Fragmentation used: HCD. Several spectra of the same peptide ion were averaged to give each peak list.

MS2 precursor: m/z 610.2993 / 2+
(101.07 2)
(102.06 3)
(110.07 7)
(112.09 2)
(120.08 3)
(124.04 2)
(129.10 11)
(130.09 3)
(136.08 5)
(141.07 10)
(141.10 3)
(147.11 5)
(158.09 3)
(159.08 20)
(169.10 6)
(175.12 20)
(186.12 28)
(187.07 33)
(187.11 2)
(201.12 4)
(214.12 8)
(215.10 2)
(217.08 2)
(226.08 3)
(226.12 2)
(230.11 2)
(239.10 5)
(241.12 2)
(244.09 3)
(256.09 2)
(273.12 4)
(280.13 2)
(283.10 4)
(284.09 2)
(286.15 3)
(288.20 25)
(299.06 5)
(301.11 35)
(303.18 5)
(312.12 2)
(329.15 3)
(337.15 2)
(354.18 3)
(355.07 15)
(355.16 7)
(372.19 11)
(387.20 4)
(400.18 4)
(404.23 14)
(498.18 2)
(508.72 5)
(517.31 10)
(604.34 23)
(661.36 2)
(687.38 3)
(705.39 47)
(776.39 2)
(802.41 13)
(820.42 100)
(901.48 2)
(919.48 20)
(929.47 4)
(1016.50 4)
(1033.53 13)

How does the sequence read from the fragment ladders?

The precursor, m/z 610.2993 with charge state 2+, has neutral mass 1218.584 Da.

y ladder as read from the C-terminus, with water plus a proton (19.018) as the base:
y1 175.12: +156.10 = R
y2 303.18: +128.06 = Q
y3 404.23: +101.05 = T
y4 517.31: +113.08 = L/I
y5 604.34: +87.03 = S
y6 705.39: +101.05 = T
y7 820.42: +115.03 = D
y8 919.48: +99.06 = V
y9 1033.53: +114.05 = N
From the last y ion up to MH+: 186.06 = a gap consistent with W, or A + D, or E + G

b series (read from the N-terminus; start 1.007, a proton):
b 187.07: +186.06 = a gap consistent with W, or A + D, or E + G
b 301.11: +114.04 = N
b 400.18: +99.07 = V

That gives [186.06 Da]NVDTSLTQR; these steps do not settle the rest. Read L as L or I.

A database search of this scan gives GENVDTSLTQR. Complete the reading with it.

Gap 186.06 -> GE (186.064)
Calculated mass 1218.584 Da; observed 1218.584 Da.

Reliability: 99%
Peak annotations: 101.07 is imm Q, 102.06 is imm E, 112.09 is imm R-NH3, 158.09 is y1-NH3+, 159.08 is a2+, 175.12 is y1+, 186.12 is int(NV-CO), 187.07 is b2+, 187.11 is int(VD-CO), 201.12 is int(SL), 214.12 is int(NV), 215.10 is int(VD), 217.08 is int(DT), 226.08 is int(EN-H2O), 230.11 is int(TQ), 244.09 is int(EN), 273.12 is a3+, 283.10 is b3-H2O+, 284.09 is b3-NH3+, 286.15 is y2-NH3+, 301.11 is b3+, 303.18 is y2+, 329.15 is int(NVD), 372.19 is a4+, 387.20 is y3-NH3+, 400.18 is b4+, 404.23 is y3+, 498.18 is b5-NH3+, 517.31 is y4+, 604.34 is y5+, 687.38 is y6-H2O+, 705.39 is y6+, 802.41 is y7-H2O+, 820.42 is y7+, 901.48 is y8-H2O+, 919.48 is y8+, 1016.50 is y9-NH3+, 1033.53 is y9+